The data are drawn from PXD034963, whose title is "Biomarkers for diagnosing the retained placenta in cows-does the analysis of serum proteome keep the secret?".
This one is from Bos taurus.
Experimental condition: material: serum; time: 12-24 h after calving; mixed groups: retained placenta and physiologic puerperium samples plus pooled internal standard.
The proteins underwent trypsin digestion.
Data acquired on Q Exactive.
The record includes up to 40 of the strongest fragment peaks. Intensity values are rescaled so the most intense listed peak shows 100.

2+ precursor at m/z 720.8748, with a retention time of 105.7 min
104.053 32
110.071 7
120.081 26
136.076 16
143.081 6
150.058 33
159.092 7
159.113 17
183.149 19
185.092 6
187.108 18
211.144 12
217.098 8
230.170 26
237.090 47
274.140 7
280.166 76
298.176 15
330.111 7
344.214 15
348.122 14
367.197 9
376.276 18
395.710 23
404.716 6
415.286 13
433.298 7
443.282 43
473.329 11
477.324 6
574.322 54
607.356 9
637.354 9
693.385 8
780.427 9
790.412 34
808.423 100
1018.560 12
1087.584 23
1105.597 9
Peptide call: [TMT6plex]-NVMFSPLSVSM (99%)
Modified residues: a TMT 6/10/11-plex tag on the N-terminus; Molecular formula: C61[13C]4H106N13[15N]O18S2; Theoretical neutral mass: 1439.7355 Da; Backbone bonds with an ion: 8 of 10; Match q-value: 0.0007; Neutral mass: 1439.735 Da; Specificity: one end was not made by the enzyme
Explained peaks:
104.05,immonium M
120.08,immonium F
150.06,y1+
159.11,internal-SV-CO
183.15,internal-PL-CO
185.09,internal-SP
187.11,internal-SV
211.14,internal-PL
230.17,cleaved tag
237.09,y2+
274.14,internal-SVS
280.17,internal-SPL-H2O
298.18,internal-SPL
344.21,b1+
415.29,a2+
443.28,b2+
574.32,b3+
780.43,a5+
790.41,b5-H2O+
808.42,b5+
1018.56,b7+
1087.58,b8-H2O+
1105.60,b8+